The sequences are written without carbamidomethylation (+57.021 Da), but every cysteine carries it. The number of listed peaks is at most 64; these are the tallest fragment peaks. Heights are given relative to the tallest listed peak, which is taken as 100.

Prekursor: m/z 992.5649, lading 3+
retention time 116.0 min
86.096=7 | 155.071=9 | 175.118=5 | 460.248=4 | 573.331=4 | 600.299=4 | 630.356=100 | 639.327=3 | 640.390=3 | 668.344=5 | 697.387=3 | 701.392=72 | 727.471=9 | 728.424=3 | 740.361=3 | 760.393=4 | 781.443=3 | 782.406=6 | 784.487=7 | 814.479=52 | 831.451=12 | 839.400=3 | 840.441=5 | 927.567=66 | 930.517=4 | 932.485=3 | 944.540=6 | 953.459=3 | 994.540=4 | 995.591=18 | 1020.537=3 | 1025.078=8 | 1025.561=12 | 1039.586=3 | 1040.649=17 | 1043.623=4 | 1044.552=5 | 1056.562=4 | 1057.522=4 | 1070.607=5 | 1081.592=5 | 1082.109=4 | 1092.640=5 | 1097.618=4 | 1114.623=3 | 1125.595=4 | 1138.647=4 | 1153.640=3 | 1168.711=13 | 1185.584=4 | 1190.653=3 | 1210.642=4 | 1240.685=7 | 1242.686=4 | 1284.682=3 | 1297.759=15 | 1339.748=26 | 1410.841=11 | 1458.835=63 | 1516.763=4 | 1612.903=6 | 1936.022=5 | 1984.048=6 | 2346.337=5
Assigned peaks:
86.096  immonium L/I
175.118  y(1)
460.248  y(4)
573.331  y(5)
630.356  y(6)
701.392  y(7)
727.471  b(7)
784.487  b(8)
814.479  y(8)
831.451  b(17)-NH3^2
927.567  y(9)
1025.078  b(20)^2
1040.649  y(10)
1081.592  b(21)^2
1153.640  b(12)
1168.711  y(11)
1240.685  b(13)
1297.759  y(12)
1410.841  y(13)
1936.022  b(19)
2346.337  b(23)
Assignment: TKIVATLGPASNSPEVLEQLILAGLDVAR - fair / TKIVATLGPASNSPEVIEQLILAGLDVAR - speculative / TKIVATLGPASNSPEVLEQLILAGIDVAR - speculative
I/L variants: identical fragment masses.

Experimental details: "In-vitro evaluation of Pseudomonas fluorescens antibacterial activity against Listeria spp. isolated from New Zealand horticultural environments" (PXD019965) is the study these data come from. Material from Pseudomonas fluorescens was analysed. Cultures grown 24 h in BHI broth, pelleted; whole-cell lysates urea-denatured, cysteines alkylated with iodoacetamide, trypsin digested; nanoLC-MS/MS on TripleTOF 6600 with information-dependent acquisition, ProteinPilot search against UniProt P. fluorescens. Recorded for this sample: material: cells; medium: BHI broth; time: 24 h growth; extract: whole-cell lysate, tryptic digest. The digestion used trypsin. For these measurements the instrument was TripleTOF 6600.